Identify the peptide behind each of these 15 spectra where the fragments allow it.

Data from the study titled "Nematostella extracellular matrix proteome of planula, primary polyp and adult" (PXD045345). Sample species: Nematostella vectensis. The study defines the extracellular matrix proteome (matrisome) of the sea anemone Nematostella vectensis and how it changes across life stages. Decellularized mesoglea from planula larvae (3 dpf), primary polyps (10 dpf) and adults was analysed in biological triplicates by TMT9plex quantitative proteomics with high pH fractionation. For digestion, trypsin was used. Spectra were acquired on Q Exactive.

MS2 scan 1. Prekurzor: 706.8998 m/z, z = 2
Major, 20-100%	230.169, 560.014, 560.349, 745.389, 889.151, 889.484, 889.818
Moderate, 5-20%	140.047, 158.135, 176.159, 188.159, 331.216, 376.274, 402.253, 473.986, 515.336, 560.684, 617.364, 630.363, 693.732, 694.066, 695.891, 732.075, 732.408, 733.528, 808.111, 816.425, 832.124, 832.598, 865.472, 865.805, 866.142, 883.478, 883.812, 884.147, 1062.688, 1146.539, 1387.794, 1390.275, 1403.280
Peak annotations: none
Ranking: no peptide assigned

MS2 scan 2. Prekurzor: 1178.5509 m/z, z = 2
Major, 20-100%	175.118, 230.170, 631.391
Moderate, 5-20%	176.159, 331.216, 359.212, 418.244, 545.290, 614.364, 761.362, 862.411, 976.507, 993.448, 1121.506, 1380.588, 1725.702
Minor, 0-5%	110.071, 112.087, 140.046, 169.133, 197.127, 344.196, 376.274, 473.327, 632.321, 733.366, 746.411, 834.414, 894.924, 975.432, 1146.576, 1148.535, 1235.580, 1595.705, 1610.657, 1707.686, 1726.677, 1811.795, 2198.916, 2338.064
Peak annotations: none
Ranking: no reliable match

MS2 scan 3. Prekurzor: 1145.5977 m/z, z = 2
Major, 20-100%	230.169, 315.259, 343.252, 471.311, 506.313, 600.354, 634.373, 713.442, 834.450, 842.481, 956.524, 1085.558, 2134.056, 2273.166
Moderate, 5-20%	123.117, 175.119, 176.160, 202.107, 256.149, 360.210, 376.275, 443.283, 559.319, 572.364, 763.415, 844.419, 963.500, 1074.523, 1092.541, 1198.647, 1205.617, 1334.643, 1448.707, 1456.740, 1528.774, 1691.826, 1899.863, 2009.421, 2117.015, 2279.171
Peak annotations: y1 (175.12); b1 (343.25); b2 (471.31); b3 (600.35); b4 (713.44); b7 (1074.52); y10-H2O (1198.65); a1 (315.26); a3 (572.36); tag ion (230.17)
Ranking:
1. [TMT6plex]-IQEIMDDDFREAGRIPR (70%)

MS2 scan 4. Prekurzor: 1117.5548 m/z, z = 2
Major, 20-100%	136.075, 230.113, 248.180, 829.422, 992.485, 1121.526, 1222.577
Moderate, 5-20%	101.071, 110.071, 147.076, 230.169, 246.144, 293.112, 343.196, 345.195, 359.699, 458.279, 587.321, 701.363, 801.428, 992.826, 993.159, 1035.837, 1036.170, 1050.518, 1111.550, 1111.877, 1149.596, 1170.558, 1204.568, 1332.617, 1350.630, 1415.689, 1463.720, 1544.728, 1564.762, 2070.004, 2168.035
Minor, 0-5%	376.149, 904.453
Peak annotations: none
Ranking: not identified

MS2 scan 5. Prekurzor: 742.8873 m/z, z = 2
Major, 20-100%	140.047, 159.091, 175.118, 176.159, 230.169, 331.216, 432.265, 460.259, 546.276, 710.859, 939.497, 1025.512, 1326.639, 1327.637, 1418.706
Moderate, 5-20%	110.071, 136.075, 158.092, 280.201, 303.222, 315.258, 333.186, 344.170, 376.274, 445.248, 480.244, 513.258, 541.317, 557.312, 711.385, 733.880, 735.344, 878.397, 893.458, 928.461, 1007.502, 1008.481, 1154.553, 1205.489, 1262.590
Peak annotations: none
Ranking: no reliable match

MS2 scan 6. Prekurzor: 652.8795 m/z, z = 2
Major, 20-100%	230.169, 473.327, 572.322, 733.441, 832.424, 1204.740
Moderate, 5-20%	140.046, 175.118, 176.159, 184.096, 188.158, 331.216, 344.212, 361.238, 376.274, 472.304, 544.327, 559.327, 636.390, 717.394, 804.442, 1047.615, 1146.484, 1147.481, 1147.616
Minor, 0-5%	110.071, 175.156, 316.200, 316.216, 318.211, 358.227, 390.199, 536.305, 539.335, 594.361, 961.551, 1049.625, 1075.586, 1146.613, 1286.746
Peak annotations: y1 (376.27); y2 (473.33); b1 (331.22); b3 (559.33); b5 (717.39); b6 (832.42); tag ion (230.17)
Ranking:
1. [TMT6plex]-TLDASDPK[TMT6plex] (65%)

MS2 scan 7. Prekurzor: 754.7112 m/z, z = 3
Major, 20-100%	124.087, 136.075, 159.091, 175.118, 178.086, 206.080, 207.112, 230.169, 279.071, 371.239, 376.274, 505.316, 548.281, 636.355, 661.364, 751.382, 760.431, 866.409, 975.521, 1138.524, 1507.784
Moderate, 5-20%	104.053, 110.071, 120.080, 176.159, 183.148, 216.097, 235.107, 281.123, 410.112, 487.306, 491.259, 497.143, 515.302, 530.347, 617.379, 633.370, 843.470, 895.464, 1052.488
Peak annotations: none
Ranking: unassigned

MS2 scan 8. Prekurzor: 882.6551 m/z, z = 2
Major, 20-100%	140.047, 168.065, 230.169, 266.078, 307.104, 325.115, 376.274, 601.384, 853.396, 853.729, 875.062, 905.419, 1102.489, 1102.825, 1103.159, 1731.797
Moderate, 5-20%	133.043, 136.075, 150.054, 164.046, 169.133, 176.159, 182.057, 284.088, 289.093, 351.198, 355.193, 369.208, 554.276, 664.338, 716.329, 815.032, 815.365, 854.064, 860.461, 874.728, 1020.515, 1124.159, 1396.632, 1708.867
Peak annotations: none
Ranking: not identified

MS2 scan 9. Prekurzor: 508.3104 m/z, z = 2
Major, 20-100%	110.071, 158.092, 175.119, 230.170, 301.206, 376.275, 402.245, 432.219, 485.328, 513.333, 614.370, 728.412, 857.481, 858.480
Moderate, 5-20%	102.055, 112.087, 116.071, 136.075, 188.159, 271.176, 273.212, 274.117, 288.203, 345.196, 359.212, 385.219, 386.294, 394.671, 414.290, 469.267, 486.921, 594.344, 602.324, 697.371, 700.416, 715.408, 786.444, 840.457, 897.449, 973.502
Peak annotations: y1 (175.12); y2 (288.20); y3 (402.25); y5 (602.32); y6 (715.41); b1 (301.21); b2 (414.29); b3 (485.33); b4 (614.37); b5 (728.41); y1-NH3 (158.09); y2-NH3 (271.18); y3-NH3 (385.22); a1 (273.21); a2 (386.29); a5 (700.42); immonium E (102.06); immonium R-NH3 (112.09); tag ion (230.17)
Ranking:
1. [TMT6plex]-AIAENIR (95%)
Modifications: a TMT 6/10/11-plex tag on the N-terminus
Intensity explained: 51%

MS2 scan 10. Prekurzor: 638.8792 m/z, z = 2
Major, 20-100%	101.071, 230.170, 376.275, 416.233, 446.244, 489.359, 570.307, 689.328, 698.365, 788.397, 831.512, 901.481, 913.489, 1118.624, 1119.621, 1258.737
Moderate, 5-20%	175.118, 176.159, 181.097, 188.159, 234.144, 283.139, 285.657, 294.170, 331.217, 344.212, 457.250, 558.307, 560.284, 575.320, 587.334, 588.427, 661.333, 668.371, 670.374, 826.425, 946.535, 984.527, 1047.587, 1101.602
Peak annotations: y1 (376.28); y2 (489.36); b1 (344.21); b3 (558.31); b5 (788.40); b6 (901.48); tag ion (230.17)
Ranking:
1. [TMT6plex]-NVDETIK[TMT6plex] (55%)
2. [TMT6plex]-SNEEVLK[TMT6plex] (15%)
The fragments do not clearly separate these candidates.

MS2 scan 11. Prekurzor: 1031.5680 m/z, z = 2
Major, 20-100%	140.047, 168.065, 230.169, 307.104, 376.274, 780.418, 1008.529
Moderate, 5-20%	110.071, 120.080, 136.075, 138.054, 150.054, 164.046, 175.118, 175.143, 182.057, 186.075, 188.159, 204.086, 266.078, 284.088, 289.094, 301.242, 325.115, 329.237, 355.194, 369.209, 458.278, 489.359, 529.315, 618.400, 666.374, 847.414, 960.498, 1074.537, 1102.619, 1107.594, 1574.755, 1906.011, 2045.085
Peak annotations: y1 (376.27); y2 (489.36); y3 (618.40); y7 (1102.62); b1 (329.24); b2 (458.28); b5 (847.41); b6 (960.50); b7 (1074.54); a1 (301.24); tag ion (230.17)
Ranking:
1. [TMT6plex]-VEC[Carbamidomethyl]QTINELQEIK[TMT6plex] (95%)
Modifications: a TMT 6/10/11-plex tag on the N-terminus, carbamidomethylation on C3 and a TMT 6/10/11-plex tag on K13
Intensity explained: 29%

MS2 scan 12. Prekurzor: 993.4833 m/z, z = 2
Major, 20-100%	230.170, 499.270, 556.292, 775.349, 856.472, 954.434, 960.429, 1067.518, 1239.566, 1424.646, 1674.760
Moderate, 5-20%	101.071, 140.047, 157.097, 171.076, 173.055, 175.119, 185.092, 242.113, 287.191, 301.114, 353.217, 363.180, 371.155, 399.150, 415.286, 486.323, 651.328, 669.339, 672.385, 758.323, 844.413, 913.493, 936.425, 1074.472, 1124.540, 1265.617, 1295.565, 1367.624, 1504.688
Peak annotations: none
Ranking: unidentified

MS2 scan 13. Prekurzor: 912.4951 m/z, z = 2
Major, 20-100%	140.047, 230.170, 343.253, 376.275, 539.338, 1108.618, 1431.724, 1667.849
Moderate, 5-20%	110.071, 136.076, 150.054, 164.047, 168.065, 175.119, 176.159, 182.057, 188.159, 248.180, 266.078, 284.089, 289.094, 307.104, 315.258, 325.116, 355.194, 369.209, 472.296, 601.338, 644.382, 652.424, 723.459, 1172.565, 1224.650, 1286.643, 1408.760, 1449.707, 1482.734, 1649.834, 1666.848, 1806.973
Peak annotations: y1 (376.28); y2 (539.34); y3 (652.42); y4 (723.46); y8 (1108.62); b1 (343.25); b2 (472.30); b3 (601.34); b9 (1172.57); a1 (315.26); immonium Y (136.08); tag ion (230.17)
Ranking:
1. [TMT6plex]-IEEDPNSSAIYK[TMT6plex] (99%)
Modifications: a TMT 6/10/11-plex tag on the N-terminus and a TMT 6/10/11-plex tag on K12
Intensity explained: 42%

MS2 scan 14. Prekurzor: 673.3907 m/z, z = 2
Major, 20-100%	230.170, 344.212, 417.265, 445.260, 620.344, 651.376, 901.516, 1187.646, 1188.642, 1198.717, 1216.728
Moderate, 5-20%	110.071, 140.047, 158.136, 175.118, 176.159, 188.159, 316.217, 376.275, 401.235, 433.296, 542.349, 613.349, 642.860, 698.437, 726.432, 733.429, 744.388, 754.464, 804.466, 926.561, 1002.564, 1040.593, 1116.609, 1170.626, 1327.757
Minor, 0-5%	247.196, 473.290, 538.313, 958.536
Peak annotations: y3 (620.34); y4 (733.43); y5 (804.47); y6 (901.52); y7 (1002.56); b1 (344.21); b2 (445.26); b4 (613.35); b5 (726.43); b6²⁺ (542.35); b7 (1198.72); a1 (316.22); a2 (417.27); a5 (698.44); K[TMT6plex]D internal (473.29); PAIK[TMT6plex]D internal (754.46); tag ion (230.17)
Ranking:
1. [TMT6plex]-NTPAIK[TMT6plex]DE (98%)
Modifications: a TMT 6/10/11-plex tag on the N-terminus and a TMT 6/10/11-plex tag on K6
Intensity explained: 58%

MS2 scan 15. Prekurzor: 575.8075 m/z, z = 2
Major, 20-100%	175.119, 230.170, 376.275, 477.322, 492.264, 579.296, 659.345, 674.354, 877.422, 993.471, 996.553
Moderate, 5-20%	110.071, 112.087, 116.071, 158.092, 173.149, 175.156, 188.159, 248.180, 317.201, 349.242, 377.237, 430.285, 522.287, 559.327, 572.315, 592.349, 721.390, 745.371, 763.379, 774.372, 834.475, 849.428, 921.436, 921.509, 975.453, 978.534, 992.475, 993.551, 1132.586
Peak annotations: y1 (175.12); y5 (572.32); y6 (659.35); y7 (774.37); b1 (377.24); b2 (492.26); b3 (579.30); b5 (763.38); b6 (877.42); y1-NH3 (158.09); b5-H2O (745.37); a1 (349.24); a6 (849.43); immonium R-NH3 (112.09); tag ion (230.17)
Ranking:
1. [TMT6plex]-FDSPSNVR (95%)
Modifications: a TMT 6/10/11-plex tag on the N-terminus
Intensity explained: 51%